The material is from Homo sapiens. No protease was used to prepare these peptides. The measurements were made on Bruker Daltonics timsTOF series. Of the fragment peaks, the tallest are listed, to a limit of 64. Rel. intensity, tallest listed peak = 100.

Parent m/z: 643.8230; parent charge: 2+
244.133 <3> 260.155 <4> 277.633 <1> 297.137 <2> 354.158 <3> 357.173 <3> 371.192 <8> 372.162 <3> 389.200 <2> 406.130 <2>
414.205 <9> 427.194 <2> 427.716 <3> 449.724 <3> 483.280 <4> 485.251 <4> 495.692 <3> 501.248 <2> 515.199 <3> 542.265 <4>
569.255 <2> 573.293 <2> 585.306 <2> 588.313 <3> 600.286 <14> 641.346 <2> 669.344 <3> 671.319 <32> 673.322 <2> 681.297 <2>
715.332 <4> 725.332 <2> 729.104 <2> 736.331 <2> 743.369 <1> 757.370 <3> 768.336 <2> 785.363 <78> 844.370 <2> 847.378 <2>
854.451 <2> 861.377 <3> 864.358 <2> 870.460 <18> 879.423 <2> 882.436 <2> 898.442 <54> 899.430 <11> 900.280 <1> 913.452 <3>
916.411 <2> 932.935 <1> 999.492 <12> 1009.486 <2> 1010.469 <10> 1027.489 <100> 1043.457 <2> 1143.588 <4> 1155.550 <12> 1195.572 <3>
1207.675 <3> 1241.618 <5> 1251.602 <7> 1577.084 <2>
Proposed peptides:
1. REQWANLEQL 99%
Theoretical neutral mass: 1285.6415 Da; Error: -7.8 ppm; Share of listed intensity explained: 79%; Cleavages seen: 7 of 9; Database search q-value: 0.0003; Protein match: Spectrin beta chain, non-erythrocytic 1 (SPTBN1, Q01082); Species: Homo sapiens; Order not shown by the fragments: R1-Q3
Fragment ions:
1027.49 → b8
785.36 → b6
898.44 → b7
671.32 → b5
870.46 → a7
600.29 → b4
999.49 → a8
1155.55 → b9
899.43 → b7 isotope
1010.47 → b8-NH3
414.21 → b3
371.19 → y3-H2O
260.16 → y2
485.25 → y4-NH3
669.34 → y6-H2O
449.72 → b7++
357.17 → NLE internal
372.16 → WAN internal
757.37 → a6
389.20 → y3
1009.49 → b8-H2O
768.34 → b6-NH3